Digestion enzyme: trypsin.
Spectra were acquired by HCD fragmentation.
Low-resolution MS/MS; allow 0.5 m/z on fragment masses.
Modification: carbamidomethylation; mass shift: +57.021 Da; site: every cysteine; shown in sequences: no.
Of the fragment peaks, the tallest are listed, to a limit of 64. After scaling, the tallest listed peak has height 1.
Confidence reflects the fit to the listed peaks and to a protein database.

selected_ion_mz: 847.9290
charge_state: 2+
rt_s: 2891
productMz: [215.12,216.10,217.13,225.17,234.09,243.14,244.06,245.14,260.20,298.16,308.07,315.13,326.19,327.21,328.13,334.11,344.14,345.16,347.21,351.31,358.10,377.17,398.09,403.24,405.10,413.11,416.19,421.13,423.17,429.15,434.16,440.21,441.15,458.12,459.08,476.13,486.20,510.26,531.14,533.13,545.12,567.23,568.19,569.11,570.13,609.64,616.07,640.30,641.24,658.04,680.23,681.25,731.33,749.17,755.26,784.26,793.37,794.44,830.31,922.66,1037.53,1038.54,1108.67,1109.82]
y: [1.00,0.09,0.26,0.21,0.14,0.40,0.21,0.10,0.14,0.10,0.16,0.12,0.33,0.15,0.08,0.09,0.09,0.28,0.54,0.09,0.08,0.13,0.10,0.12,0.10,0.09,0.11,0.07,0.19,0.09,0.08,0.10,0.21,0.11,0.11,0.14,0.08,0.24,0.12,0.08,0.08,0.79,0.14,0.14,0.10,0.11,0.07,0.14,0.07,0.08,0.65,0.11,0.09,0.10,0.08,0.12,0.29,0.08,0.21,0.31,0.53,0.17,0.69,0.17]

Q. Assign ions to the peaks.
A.
260.20  y2+ +IK
347.21  y3+ +S
510.26  y4+ +Y
567.23  y5+ +G
680.23  y6+ +L
793.37  y7+ +I
922.66  y8+ +E
1037.53  y9+ +D
1108.67  y10+ +A
243.14  b2+ +EL
344.14  b3+ +T
225.17  b2-H2O+
326.19  b3-H2O+
441.15  b4-H2O+
640.30  b6-H2O+
755.26  b7-H2O+
215.12  a2+
568.19  y5+ isotope
681.25  y6+ isotope
794.44  y7+ isotope
1038.54  y9+ isotope
1109.82  y10+ isotope

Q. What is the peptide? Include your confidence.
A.
* ELTDQADEILGYSIK (very high, 99%)

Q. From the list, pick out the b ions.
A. b2 and b3.

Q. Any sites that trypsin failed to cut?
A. No, none.

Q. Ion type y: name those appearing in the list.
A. y2, y3, y4, y5, y6, y7, y8, y9 and y10.